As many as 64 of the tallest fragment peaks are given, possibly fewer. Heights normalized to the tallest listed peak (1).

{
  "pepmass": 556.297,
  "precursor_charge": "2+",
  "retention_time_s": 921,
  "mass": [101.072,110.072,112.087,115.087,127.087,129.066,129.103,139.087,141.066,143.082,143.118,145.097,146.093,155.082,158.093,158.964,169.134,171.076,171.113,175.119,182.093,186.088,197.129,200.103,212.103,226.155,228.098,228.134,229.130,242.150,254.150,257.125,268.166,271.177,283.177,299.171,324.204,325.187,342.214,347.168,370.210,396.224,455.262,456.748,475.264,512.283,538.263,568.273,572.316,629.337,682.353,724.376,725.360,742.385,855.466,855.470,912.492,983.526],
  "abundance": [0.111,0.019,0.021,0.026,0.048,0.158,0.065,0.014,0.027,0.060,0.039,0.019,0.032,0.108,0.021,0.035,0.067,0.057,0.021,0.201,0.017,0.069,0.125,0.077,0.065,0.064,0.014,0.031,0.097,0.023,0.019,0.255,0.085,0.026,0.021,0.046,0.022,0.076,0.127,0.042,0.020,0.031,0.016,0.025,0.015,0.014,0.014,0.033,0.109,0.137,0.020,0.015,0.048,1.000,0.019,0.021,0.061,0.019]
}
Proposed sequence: GAAGLP[Oxidation]GPKGDR (0.90)
Modified residues: oxidation on P6
Calculated mass: 1110.5782 Da
Share of listed intensity explained: 77%
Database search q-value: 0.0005
From protein: Collagen type I alpha 1 chain (COL1A1, A0A9L0RB71)
Residues: 725-736
Annotated peaks:
175.119	y1 +R
347.168	y3 +GD
475.264	y4 +K
572.316	y5 +P
629.337	y6 +G
742.385	y7 +P[Oxidation]
855.470	y8 +L
912.492	y9 +G
456.748	y9++
983.526	y10 +A
129.066	b2 +GA
200.103	b3 +A
257.125	b4 +G
370.210	b5 +L
158.093	y1-NH3
724.376	y7-H2O
725.360	y7-NH3
182.093	b3-H2O
101.072	a2
229.130	a4
342.214	a5
115.087	int. AA-CO
127.087	int. GP-CO
143.082	int. AA
143.118	int. GL-CO
155.082	int. GP
171.076	int. P[Oxidation]G
171.113	int. GL
226.155	int. PK
242.150	int. AGL
283.177	int. GPK
396.224	int. P[Oxidation]GPK
568.273	int. P[Oxidation]GPKGD
112.087	immonium R-NH3

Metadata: Taxonomy: Equus caballus. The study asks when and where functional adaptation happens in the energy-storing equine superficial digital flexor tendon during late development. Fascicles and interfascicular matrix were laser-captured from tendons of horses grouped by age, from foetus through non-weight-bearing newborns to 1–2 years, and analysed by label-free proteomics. Sample conditions: material: superficial digital flexor tendon fascicles; time: foetus (6-9 months gestation). Protease for the digest: trypsin. Source instrument: Q Exactive.